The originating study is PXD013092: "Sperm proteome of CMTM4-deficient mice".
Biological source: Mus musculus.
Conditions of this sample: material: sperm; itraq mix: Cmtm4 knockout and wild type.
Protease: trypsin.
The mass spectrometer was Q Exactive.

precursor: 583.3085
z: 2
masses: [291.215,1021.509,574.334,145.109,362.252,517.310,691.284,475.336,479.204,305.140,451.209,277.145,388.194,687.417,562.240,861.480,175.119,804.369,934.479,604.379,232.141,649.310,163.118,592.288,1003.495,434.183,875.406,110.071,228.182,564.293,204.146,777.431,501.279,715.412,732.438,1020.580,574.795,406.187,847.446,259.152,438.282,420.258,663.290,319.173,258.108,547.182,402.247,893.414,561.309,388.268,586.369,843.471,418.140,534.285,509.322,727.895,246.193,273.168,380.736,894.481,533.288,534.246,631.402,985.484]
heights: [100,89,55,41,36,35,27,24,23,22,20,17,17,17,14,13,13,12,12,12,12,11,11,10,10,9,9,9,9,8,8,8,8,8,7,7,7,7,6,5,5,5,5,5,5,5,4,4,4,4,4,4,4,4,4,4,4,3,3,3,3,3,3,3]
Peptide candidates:
* (itraq4)-SSC(cam)LGPEK(itraq4) (confident)
PTMs: an iTRAQ 4-plex tag on the N-terminus, carbamidomethylation on C3 and an iTRAQ 4-plex tag on K8 | Mass error: -2.4 ppm | Explained intensity: 45% | Bond coverage: 7 of 7 | Neutral mass: 1164.602 Da | Order taken from the database: none
Ion assignments: 291.22: y1, 420.26: y2, 517.31: y3, 574.33: y4, 687.42: y5, 847.45: y6, 934.48: y7, 232.14: b1, 319.17: b2, 479.20: b3, 592.29: b4, 649.31: b5, 875.41: b7, 402.25: y2-H2O, 204.15: a1, 451.21: a3, 564.29: a4, 574.80: precursor-NH3++, 145.11: whole tag
Probably mixed in: (itraq4)-C(cam)EQELAK(itraq4), charge 2, m/z 583.31; its peaks: 362.25: y2, 434.18: b2, 475.34: y3, 562.24: b3, 604.38: y4, 691.28: b4, 732.44: y5, 804.37: b5, 861.48: y6